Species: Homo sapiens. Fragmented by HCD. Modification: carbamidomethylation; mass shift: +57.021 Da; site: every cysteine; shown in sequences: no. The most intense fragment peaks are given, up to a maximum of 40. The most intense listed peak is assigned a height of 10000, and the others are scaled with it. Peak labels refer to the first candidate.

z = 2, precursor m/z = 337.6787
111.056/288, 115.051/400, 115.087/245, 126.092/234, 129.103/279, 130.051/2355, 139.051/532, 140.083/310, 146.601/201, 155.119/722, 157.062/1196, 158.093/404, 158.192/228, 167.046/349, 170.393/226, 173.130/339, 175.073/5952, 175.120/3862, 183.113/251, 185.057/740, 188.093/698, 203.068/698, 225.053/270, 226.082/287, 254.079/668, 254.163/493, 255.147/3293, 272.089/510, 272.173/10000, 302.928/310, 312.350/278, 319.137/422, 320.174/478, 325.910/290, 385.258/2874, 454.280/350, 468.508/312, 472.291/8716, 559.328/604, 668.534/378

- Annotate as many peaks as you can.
  158.093 [y1-NH3], 175.073 [a2], 175.120 [y1], 185.057 [b2-H2O], 203.068 [b2], 254.163 [y2-H2O], 255.147 [y2-NH3], 272.089 [b3-H2O], 272.173 [y2], 385.258 [y3], 454.280 [y4-H2O], 472.291 [y4], 559.328 [y5]

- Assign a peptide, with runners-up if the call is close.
  DSSLPR, probability 90%; else DSSIPR, probability 10%
These differ only by I and L, which have the same mass.